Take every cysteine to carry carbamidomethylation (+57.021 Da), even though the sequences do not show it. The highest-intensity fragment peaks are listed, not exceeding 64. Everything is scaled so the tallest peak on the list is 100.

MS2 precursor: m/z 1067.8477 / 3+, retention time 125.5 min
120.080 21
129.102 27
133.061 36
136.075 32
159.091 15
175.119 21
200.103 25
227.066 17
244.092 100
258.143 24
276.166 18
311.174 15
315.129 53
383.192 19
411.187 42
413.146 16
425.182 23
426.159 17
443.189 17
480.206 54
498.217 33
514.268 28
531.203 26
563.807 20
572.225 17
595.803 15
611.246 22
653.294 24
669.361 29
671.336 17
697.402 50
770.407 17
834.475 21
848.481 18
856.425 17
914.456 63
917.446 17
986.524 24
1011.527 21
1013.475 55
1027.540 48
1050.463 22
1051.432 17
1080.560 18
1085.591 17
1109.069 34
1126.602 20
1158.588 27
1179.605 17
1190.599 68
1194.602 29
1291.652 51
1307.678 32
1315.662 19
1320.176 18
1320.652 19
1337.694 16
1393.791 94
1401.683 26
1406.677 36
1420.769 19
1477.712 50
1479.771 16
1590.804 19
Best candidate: DQAQEDAQVAAEILEIADTPSGDKTSLETR
Confidence: 90%
Modifications: none
Calculated monoisotopic mass: 3200.5321 Da
Explained intensity: 32%
Backbone bonds with an ion: 13 of 29
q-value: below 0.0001
Protein match: Annexin A6 (Anxa6, P14824)
Protein positions: 517-546
Protein's organism: Mus musculus
Observed mass: 3200.521 Da
Order not fixed by the main ion series: D1-Q2, D6-V9, A10-E15, P20-D23, K24-E28
Matched peaks: 175.119 is y1; 227.066 is b2-NH3; 244.092 is b2; 276.166 is y2; 315.129 is b3; 425.182 is b4-H2O; 426.159 is b4-NH3; 443.189 is b4; 572.225 is b5; 595.803 is y11++; 834.475 is y7; 1109.069 is y21++; 1190.599 is y11; 1291.652 is y12; 1315.662 is y25++; 1406.677 is y13; 1477.712 is y14; 1590.804 is y15
Likely interfering peptide: TGVVKEGDQIVGATIYFDNLQSGEVTQLLNTMGHHTVGLK (4+, m/z 1068.30): 258.143 is b3; 914.456 is b9; 1027.540 is b10; 1080.560 is y10; 1126.602 is b11; 1194.602 is y11; 1420.769 is y13

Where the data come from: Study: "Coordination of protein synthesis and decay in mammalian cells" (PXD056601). Sample from Mus musculus. Protease used: trypsin. Fragmentation: HCD; instrument: Orbitrap Exploris 480.